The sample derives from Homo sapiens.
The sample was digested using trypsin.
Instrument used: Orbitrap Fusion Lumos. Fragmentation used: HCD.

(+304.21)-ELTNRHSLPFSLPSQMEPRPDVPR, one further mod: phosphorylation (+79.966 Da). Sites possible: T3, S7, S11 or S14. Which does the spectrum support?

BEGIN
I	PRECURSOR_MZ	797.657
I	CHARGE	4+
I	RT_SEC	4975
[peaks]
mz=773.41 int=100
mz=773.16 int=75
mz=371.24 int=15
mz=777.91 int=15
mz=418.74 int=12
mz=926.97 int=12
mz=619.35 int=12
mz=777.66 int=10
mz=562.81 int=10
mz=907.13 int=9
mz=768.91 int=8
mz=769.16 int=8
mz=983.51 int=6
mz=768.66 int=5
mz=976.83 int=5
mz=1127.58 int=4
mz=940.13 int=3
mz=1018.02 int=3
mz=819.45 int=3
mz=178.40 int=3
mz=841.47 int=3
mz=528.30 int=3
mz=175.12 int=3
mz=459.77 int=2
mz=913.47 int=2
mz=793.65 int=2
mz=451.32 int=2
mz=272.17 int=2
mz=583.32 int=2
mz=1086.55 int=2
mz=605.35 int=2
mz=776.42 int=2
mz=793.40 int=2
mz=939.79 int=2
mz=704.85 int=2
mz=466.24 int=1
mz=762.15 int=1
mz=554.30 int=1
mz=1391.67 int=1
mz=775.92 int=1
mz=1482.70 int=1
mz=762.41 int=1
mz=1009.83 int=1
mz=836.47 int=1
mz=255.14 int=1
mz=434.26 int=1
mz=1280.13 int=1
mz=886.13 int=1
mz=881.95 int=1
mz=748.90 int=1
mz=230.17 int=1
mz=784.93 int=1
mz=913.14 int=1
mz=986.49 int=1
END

The modification is on S7: (+304.21)-ELTNRHS(+79.97)LPFSLPSQMEPRPDVPR. The ion evidence from b5^2 at 459.77 and b6^2 at 528.30 matches a modified S7 and not a modification on T3. y16^2 at 926.97 and y17^2 at 983.51: consistent with S7, not with S11. The site that agrees with y12^2 at 704.85, y16^2 at 926.97 and y17^2 at 983.51 is S7 and not S14.

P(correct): 0.99
Identified fragments:
  773.41 parent-98^4+i
  773.16 parent-98^4
  371.24 y3
  418.74 y7^2
  926.97 y16^2
  619.35 b8-98^2
  562.81 b7-98^2
  983.51 y17^2
  1127.58 b17-98^2
  940.13 b21^3+i
  1018.02 y18-98^2
  819.45 y7-17
  841.47 b12-98^2
  528.30 b6^2
  175.12 y1
  459.77 b5^2
  793.65 parent-17^4+i
  272.17 y2
  583.32 y5
  1086.55 y19-98^2
  793.40 parent-17^4
  939.79 b21^3
  704.85 y12^2
  466.24 internal PRPD
  1391.67 y12-17
  836.47 y7
  255.14 y2-17
  434.26 b1
  881.95 b12-17^2
  784.93 b11-98^2